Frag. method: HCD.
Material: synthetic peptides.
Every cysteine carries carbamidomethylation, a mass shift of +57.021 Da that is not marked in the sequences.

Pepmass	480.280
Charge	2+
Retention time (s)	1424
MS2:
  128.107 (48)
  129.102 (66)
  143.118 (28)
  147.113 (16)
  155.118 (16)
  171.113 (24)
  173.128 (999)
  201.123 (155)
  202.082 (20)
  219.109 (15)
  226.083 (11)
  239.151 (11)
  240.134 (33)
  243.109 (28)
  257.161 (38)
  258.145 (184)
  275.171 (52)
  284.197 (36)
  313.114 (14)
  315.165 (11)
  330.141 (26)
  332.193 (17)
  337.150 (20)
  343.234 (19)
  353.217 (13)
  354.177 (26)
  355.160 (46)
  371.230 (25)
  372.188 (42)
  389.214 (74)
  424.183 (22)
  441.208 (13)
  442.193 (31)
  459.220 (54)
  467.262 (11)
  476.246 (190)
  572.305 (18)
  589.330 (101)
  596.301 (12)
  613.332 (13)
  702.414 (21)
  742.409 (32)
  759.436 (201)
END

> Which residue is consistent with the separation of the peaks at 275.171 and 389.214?
Measured gap 114.043 versus residue mass 114.043: a match to asparagine (N).

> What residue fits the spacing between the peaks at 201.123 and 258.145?
Observed difference: 57.022. Matching residue: glycine (G). Residue mass: 57.021.

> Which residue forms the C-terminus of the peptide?
Lysine, i.e. K.

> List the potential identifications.
TVGLISNQK (near certain, 99%)

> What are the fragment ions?
  147.113 y1+
  275.171 y2+
  389.214 y3+
  476.246 y4+
  589.330 y5+
  702.414 y6+
  759.436 y7+
  201.123 b2+
  258.145 b3+
  371.230 b4+
  129.102 y1-H2O+
  257.161 y2-H2O+
  372.188 y3-NH3+
  459.220 y4-NH3+
  572.305 y5-NH3+
  742.409 y7-NH3+
  240.134 b3-H2O+
  353.217 b4-H2O+
  173.128 a2+
  343.234 a4+
  143.118 int GL-CO
  171.113 int GL
  202.082 int SN
  243.109 int NQ
  284.197 int GLI
  315.165 int ISN
  330.141 int SNQ

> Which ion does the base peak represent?
At m/z 173.128 the ion is a2+, which denotes the first 2 residues (TV), charge 1+, minus CO.

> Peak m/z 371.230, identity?
Peak m/z 371.230 -> b4+: the first 4 residues (TVGL), charge 1+.

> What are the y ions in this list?
y1, y2, y3, y4, y5, y6 and y7.